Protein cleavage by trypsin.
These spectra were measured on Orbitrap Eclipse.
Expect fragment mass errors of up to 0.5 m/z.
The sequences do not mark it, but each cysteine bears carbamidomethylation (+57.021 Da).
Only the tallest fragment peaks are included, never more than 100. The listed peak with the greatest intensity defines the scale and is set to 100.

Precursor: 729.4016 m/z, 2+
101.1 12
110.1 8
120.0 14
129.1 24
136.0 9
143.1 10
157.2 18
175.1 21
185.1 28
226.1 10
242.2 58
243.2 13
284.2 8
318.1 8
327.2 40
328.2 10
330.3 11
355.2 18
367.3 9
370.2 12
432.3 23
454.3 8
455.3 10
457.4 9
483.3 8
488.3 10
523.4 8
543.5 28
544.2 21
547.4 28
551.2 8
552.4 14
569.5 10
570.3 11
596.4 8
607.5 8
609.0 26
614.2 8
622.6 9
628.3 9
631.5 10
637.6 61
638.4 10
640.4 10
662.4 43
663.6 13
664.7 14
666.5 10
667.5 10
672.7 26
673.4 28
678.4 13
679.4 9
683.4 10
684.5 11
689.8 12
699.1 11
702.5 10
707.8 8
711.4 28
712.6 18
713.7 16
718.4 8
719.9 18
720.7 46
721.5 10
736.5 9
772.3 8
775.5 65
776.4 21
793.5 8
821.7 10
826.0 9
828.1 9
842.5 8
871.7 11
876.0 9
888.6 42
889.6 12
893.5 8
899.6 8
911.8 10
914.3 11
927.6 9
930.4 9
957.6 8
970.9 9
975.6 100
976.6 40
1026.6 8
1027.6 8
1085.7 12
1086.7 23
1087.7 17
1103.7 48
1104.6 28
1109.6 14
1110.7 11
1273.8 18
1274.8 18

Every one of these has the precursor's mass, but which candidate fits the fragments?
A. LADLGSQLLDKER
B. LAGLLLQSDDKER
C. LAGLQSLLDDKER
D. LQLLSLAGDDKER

Option C, LAGLQSLLDDKER.

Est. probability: 99%
Ion assignments: 175.1 [y1] | 432.3 [y3] | 547.4 [y4] | 662.4 [y5] | 775.5 [y6] | 888.6 [y7] | 975.6 [y8] | 488.3 [y8(2+)] | 1103.7 [y9] | 609.0 [y10(2+)] | 1273.8 [y11] | 637.6 [y11(2+)] | 185.1 [b2] | 242.2 [b3] | 355.2 [b4] | 483.3 [b5] | 570.3 [b6] | 683.4 [b7] | 1026.6 [b10] | 957.6 [y8-H2O] | 666.5 [b7-NH3] | 893.5 [b9-H2O] | 327.2 [a4] | 455.3 [a5] | 157.2 [a2 or y1-H2O] | 552.4 [b6-H2O or y9(2+)] | 720.7 [prec-H2O(2+)] | 663.6 [y5+i] | 776.4 [y6+i] | 889.6 [y7+i] | 976.6 [y8+i] | 1104.6 [y9+i] | 1274.8 [y11+i]